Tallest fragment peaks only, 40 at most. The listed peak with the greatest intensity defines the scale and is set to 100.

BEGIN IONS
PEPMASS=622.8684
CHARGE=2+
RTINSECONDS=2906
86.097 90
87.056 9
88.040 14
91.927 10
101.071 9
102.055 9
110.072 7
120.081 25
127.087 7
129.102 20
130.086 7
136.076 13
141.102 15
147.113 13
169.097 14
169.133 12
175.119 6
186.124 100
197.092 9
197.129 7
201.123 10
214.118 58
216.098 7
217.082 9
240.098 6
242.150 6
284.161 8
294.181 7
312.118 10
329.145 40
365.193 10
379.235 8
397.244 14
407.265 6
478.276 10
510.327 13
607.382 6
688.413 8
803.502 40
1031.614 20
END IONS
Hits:
1. NVDIPVSLLFK 99%
Mods: none | Formula: C59H97N13O16 | Theoretical neutral mass: 1243.7176 Da | Backbone bonds with an ion: 7 of 10 | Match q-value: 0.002 | Protein: Cupin 2 conserved barrel domain protein (Cthe_0552, A3DCV9) | Specificity: one end was not made by the enzyme | Residues the ladder does not order: N1-V2, P5-V6, S7-L8
Peak assignments: immonium L/I at 86.10, a1+ at 87.06, immonium D at 88.04, immonium F at 120.08, y1-H2O+ at 129.10, y1-NH3+ at 130.09, y1+ at 147.11, internal PV-CO at 169.13, a2+ at 186.12, b2-NH3+ at 197.09, internal PV at 197.13, internal SL at 201.12, b2+ at 214.12, internal PVS at 284.16, y2+ at 294.18, b3-NH3+ at 312.12, b3+ at 329.15, internal IPVS at 397.24, y3+ at 407.27, internal PVSLL at 510.33, y5+ at 607.38, y7+ at 803.50, y9+ at 1031.61

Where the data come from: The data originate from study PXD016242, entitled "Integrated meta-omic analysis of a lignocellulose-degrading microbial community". The proteins had been digested by trypsin. Tandem mass spectra were obtained on Q Exactive by means of HCD fragmentation.